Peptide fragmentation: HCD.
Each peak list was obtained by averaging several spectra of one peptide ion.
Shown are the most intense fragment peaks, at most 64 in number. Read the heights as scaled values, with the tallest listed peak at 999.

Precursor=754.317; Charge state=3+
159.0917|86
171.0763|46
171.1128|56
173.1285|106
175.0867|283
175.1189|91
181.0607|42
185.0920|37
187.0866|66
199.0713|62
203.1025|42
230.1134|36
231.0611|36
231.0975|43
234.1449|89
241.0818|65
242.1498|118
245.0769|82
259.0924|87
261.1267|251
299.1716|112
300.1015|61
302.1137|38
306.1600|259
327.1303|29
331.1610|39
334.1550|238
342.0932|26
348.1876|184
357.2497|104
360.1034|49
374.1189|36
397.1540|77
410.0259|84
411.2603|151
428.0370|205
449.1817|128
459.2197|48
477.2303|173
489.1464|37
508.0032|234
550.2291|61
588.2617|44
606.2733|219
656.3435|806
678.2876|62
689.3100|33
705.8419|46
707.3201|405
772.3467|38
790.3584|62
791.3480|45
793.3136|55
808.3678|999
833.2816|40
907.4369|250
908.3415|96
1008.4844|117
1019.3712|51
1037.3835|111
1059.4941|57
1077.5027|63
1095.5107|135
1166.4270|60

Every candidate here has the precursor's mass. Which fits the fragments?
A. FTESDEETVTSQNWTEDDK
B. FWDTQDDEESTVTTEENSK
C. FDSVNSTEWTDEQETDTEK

Option B. Matched b and y ions per candidate: 1 for A, 17 for B and 0 for C.

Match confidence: 0.99
Assigned peaks:
m/z 159.0917: imm W
m/z 185.0920: int. TT-H2O
m/z 203.1025: int. TT
m/z 230.1134: y4-H2O++
m/z 231.0611: int. DD
m/z 231.0975: int. TE
m/z 234.1449: y2
m/z 241.0818: int. EE-H2O
m/z 245.0769: int. DE
m/z 259.0924: int. EE
m/z 302.1137: int. WD
m/z 306.1600: a2
m/z 331.1610: y3-NH3
m/z 334.1550: b2
m/z 342.0932: int. DDE-H2O
m/z 348.1876: y3
m/z 360.1034: int. DDE
m/z 374.1189: int. DEE
m/z 449.1817: b3
m/z 459.2197: y4-H2O
m/z 477.2303: y4
m/z 489.1464: int. DDEE
m/z 550.2291: b4
m/z 588.2617: y5-H2O
m/z 606.2733: y5
m/z 678.2876: b5
m/z 689.3100: y6-H2O
m/z 707.3201: y6
m/z 790.3584: y7-H2O
m/z 791.3480: y7-NH3
m/z 793.3136: b6
m/z 808.3678: y7
m/z 907.4369: y8
m/z 908.3415: b7
m/z 1008.4844: y9
m/z 1019.3712: b8-H2O
m/z 1037.3835: b8
m/z 1077.5027: y10-H2O
m/z 1095.5107: y10
m/z 1166.4270: b9